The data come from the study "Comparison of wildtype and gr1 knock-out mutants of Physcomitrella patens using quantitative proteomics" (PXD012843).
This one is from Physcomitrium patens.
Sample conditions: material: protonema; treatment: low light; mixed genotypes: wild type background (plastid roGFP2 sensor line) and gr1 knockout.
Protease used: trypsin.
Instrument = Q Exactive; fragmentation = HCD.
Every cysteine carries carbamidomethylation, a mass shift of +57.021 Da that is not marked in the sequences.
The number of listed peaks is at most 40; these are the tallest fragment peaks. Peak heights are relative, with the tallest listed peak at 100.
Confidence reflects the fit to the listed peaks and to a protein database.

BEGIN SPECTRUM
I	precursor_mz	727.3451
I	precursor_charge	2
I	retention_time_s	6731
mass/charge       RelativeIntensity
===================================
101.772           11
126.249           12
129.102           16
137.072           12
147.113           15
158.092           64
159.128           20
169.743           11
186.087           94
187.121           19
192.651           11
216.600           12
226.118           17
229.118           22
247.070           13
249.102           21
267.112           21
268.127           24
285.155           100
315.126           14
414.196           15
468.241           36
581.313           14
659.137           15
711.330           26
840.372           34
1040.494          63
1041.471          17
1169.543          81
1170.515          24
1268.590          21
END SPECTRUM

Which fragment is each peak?
285.155 [b_3]; 186.087 [b_2]; 1169.543 [y_10]; 158.092 [a_2]; 1040.494 [y_9]; 468.241 [y_4]; 840.372 [y_7]; 711.330 [y_6]; 268.127 [b_3-NH3]; 229.118 [int(VE)]; 1268.590 [y_11]; 129.102 [y_1-H2O]; 414.196 [b_4]; 147.113 [y_1]

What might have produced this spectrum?
NAVESLEQDTGYK
Confidence: very strong
Not ruled out: -

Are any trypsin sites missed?
None were missed.

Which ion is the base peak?
m/z 285.155 is due to b_3, that is, the first 3 residues (NAV), charge 1+.

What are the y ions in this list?
y1, y4, y6, y7, y9, y10 and y11.

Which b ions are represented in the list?
b2, b3 and b4.